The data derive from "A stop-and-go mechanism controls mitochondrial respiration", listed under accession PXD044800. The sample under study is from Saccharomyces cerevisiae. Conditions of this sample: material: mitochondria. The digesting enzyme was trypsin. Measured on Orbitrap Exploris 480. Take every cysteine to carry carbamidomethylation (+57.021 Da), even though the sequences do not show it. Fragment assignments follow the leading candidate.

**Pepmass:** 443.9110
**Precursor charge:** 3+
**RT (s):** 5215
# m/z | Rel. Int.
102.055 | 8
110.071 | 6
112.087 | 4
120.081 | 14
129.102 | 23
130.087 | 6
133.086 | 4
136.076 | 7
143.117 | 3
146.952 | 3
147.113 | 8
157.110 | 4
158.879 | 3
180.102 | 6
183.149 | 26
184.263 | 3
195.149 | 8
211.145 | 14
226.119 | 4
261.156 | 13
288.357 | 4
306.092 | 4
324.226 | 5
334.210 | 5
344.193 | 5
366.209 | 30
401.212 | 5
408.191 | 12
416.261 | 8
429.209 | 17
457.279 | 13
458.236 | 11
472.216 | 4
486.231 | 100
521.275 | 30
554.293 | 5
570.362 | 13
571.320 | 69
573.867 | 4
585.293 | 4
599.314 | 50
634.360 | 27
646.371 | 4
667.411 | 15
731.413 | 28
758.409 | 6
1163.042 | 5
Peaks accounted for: {"y1": 147.113, "y2": 261.156, "y3": 408.191, "y4": 521.275, "y5": 634.360, "y6": 731.413, "y6(2+)": 366.209, "y9(3+)": 344.193, "b3": 429.209, "b4": 486.231, "b5": 599.314, "y1-H2O": 129.102, "y1-NH3": 130.087, "y4-CH4SO": 457.279, "y5-CH4SO": 570.362, "y6-CH4SO": 667.411, "y6-CH4SO(2+)": 334.210, "a3": 401.212, "a4": 458.236, "a5": 571.320, "internal IP-CO": 183.149, "internal IP": 211.145, "internal IPL": 324.226, "E immonium": 102.055, "R-NH3 immonium": 112.087}
Likeliest peptide: RE[Methyl]EGIPLLM[Oxidation]NK (0.40) / REE[Methyl]GIPLLM[Oxidation]NK (0.40) / R[Methyl]EEGIPLLM[Oxidation]NK (0.10)
Too few site-determining ions to place the modification firmly.
From protein: Probable 2-methylcitrate dehydratase (PDH1, Q12428)
Position in protein: 463-473
Organism: Saccharomyces cerevisiae
Neutral mass: 1328.711 Da